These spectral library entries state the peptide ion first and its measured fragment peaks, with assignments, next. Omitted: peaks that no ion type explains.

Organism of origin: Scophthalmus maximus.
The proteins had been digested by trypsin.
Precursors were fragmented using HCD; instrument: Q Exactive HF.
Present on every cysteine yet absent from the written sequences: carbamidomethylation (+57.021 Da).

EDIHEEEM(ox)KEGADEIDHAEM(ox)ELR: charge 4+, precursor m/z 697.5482
110.07 402 [Imm-H], 175.12 122 [y1], 245.08 129 [b2], 288.20 179 [y2], 386.20 66 [internal KEGA],
451.22 167 [y7^2], 508.73 64 [y8^2], 547.25 85 [y4-NH3], 608.26 99 [y20^4], 608.51 124 [y20^4 isotope],
620.78 110 [y10-H2O^2], 621.29 117 [y10-NH3^2], 634.77 69 [b10-H2O^2], 635.95 162 [y16^3], 636.53 223 [y21^4],
636.78 229 [y21^4 isotope], 643.77 101 [b10^2], 693.05 502 [parent-H2O^4], 693.30 1000 [parent-NH3^4], 719.33 113 [y13-CH4SO^2],
751.33 290 [y13^2], 753.32 135 [b6], 764.36 166 [y6], 806.86 83 [y14-H2O^2], 807.36 158 [y14-H2O^2 isotope],
810.67 111 [y20^3], 815.85 245 [y14^2], 879.90 92 [y15^2], 882.34 114 [b7], 935.39 84 [b16-NH3^2],
1011.36 82 [b8-H2O]
Estimated probability: 99%

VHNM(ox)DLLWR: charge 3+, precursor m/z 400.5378
110.07 250 [Imm-H], 175.12 640 [y1], 237.14 125 [b2], 249.61 130 [b4^2], 307.12 153 [b5^2],
361.20 782 [y2], 474.28 1000 [y3], 587.36 392 [y4], 613.24 613 [b5]
Estimated probability: 99%

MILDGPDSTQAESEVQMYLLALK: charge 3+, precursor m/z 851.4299
129.10 218 [y1-H2O], 130.09 142 [y1-NH3], 136.08 464 [Imm-Y], 147.11 391 [y1], 185.13 83 [internal LA],
189.09 78 [internal ST], 199.07 241 [internal ES-H2O], 199.18 198 [internal IL-CO], 201.09 157 [internal AE], 201.12 130 [internal LD-CO],
212.10 95 [internal TQ-H2O], 217.08 242 [internal ES], 217.14 781 [a2], 227.18 94 [internal IL], 228.13 222 [internal VQ],
229.12 92 [internal LD], 230.11 89 [internal TQ], 245.13 669 [b2], 260.20 286 [y2], 270.11 174 [internal DGP],
331.23 415 [y3], 358.22 152 [b3], 444.32 345 [y4], 473.25 157 [b4], 530.26 126 [b5],
557.40 227 [y5], 720.48 467 [y6], 811.37 99 [b8-H2O], 829.38 223 [b8], 845.76 106 [parent-NH3^3],
930.42 93 [b9], 962.54 229 [y8-NH3], 979.57 1000 [y8], 1058.49 225 [b10], 1078.63 611 [y9],
1112.51 124 [b11-NH3], 1129.51 324 [b11], 1207.68 218 [y10], 1258.58 184 [b12], 1294.70 417 [y11],
1423.75 241 [y12], 1494.79 136 [y13]
Estimated probability: 99%

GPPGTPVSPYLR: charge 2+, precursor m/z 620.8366
127.09 985 [a2], 136.08 372 [Imm-Y], 155.08 656 [b2], 175.12 142 [y1], 234.12 100 [b3-H2O],
249.16 130 [internal YL-CO], 252.13 84 [b3], 256.13 36 [internal PGT], 277.16 53 [internal YL], 309.15 58 [b4],
382.21 47 [a5], 392.19 117 [b5-H2O], 410.20 198 [b5], 548.32 65 [y4], 592.33 100 [y11^2],
592.83 101 [y11^2 isotope], 635.35 76 [y5], 831.47 943 [y7], 915.49 53 [y8-NH3], 932.52 84 [y8],
989.54 219 [y9], 1068.58 130 [y10-H2O], 1086.59 1000 [y10]
Estimated probability: 99%

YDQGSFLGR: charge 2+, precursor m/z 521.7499
120.08 586 [Imm-F], 136.08 1000 [Imm-Y], 175.12 241 [y1], 232.14 156 [y2], 251.10 126 [a2],
279.10 124 [b2], 345.23 77 [y3], 373.70 136 [y7-H2O^2], 492.29 81 [y4], 512.76 39 [parent-H2O^2],
579.33 126 [y5], 636.35 476 [y6], 747.38 139 [y7-NH3], 764.41 313 [y7], 862.41 69 [y8-NH3],
879.44 278 [y8]
Estimated probability: 99%

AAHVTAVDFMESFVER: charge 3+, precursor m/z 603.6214
110.07 70 [Imm-H], 120.08 1000 [Imm-F], 175.12 132 [y1], 207.11 74 [internal SF-CO], 235.11 58 [internal SF],
267.15 55 [b6-H2O^2], 361.20 85 [b4-H2O], 379.21 46 [b4], 403.23 90 [y3], 550.30 91 [y4],
551.30 135 [b6], 637.33 329 [y5], 765.39 244 [b8], 766.37 353 [y6], 897.42 126 [y7],
912.46 131 [b9]
Estimated probability: 90%